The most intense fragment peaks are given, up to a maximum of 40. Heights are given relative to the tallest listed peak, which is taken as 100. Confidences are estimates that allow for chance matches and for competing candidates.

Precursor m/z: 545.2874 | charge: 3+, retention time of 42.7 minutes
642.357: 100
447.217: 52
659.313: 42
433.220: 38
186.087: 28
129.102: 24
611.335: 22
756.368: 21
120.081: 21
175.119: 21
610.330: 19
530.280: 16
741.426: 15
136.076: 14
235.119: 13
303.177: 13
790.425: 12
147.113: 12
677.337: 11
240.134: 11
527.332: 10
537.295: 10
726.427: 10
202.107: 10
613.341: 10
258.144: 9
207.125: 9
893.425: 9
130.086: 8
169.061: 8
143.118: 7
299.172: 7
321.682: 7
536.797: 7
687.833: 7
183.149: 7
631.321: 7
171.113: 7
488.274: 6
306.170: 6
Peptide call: RFPEEPHVPLEQR, very strong
Calculated monoisotopic mass: 1632.8372 Da; Precursor mass error: +1.9 ppm; Explained intensity: 51%; Bonds covered: 6 of 12; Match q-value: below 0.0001; Protein: 5'(3')-deoxyribonucleotidase, cytosolic type (Nt5c, Q9JM14); Position in protein: 31-43; Organism: Mus musculus
Peaks accounted for:
ion	m/z
imm. F	120.081
y1	175.119
int PH-CO	207.125
int PH	235.119
y2	303.177
y5^2+	321.682
b7^2+	447.217
y8^2+	488.274
a5	631.321
y5	642.357
b5	659.313
y6	741.426
b6	756.368
b7	893.425

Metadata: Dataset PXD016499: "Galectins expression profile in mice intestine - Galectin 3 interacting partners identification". Taxon: Mus musculus. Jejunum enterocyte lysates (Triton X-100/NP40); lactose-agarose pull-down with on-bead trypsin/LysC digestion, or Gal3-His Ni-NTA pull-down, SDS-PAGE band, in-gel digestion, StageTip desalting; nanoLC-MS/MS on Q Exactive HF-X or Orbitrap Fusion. The sample: strain: C57BL/6; material: jejunum enterocytes. The proteins were cleaved with trypsin. Fragmentation by HCD.